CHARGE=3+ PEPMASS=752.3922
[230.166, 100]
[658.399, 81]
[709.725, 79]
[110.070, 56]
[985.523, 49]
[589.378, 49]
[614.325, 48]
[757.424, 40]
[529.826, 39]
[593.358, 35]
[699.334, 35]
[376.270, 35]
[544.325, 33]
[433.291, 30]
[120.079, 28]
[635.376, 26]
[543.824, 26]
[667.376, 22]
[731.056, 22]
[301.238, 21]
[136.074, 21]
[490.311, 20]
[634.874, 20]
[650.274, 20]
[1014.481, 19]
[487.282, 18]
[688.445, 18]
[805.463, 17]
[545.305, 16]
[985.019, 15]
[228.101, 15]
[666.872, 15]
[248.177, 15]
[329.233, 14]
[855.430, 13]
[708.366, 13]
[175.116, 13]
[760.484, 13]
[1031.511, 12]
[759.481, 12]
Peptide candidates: {"[TMT6plex]-VSM[Oxidation]DNRLM[Oxidation]ELFPANK[TMT6plex]": "90%"}
Modifications: a TMT 6/10/11-plex tag on the N-terminus, oxidation on M3, oxidation on M8 and a TMT 6/10/11-plex tag on K15
Formula: C92[13C]8H165N23[15N]2O29S2
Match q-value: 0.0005
Protein match: eIF5-mimic protein 2 (Bzw1, Q9CQC6)
Position in protein: 209-223
Protein's organism: Mus musculus
Observed mass: 2254.155 Da
Fragment assignments:
m/z 120.079: imm(F)
m/z 230.166: intact tag
m/z 301.238: a1+
m/z 329.233: b1+
m/z 376.270: y1+
m/z 490.311: y2+
m/z 544.325: y3-NH3+
m/z 614.325: b4-CH4SO+
m/z 658.399: y4+
m/z 731.056: p-CH4SO+++
m/z 805.463: y5+

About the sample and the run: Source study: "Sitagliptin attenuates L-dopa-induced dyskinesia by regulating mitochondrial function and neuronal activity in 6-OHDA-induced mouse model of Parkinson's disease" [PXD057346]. The sample under study is from Mus musculus. Sample details: run type: fraction series; material: striatum; mixed conditions: vehicle + L-dopa and sitagliptin + L-dopa; fraction: fraction 09. Digestion protease: trypsin. These are HCD spectra acquired on Orbitrap Exploris 240.